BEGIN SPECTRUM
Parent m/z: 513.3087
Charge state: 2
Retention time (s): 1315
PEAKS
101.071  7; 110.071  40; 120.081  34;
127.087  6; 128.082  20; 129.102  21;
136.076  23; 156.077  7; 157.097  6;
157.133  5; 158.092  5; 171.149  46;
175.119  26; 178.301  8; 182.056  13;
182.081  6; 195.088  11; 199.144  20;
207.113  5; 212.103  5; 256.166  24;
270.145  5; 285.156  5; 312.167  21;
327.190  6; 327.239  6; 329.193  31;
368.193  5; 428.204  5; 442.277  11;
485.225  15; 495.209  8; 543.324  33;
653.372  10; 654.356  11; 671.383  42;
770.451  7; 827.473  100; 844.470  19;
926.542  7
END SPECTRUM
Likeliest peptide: VVGVQTLPGR, 99%
PTMs: none | Chemical formula: C45H80N14O13 | Precursor error: -0.1 ppm | Matched intensity: 64% | Cleavages seen: 8 of 9 | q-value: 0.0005 | Cleavage: one end was not made by the enzyme | Stretches of unproven order: P8-G9
Annotated peaks:
* 101.071 = Q immonium
* 129.102 = VG-CO internal
* 157.097 = VG internal
* 158.092 = y1-NH3
* 171.149 = a2
* 175.119 = y1
* 199.144 = b2
* 256.166 = b3
* 285.156 = GVQ internal
* 312.167 = y3-NH3
* 327.190 = y6-H2O 2+
* 329.193 = y3
* 442.277 = y4
* 543.324 = y5
* 653.372 = y6-H2O
* 654.356 = y6-NH3
* 671.383 = y6
* 770.451 = y7
* 827.473 = y8
* 926.542 = y9

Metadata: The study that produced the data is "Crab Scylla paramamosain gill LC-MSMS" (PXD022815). The sample under study is from Scylla paramamosain. Gill proteins extracted with 8 M urea and sonication, cleaned up, separated by SDS-PAGE in five fractions, in-gel trypsin digestion, fractions pooled; C18 nanoLC with 194 min gradient on Orbitrap Fusion Lumos, DDA HCD; MaxQuant LFQ. Enzyme used for proteolysis: trypsin. Instrument: Orbitrap Fusion Lumos (fragmentation by HCD).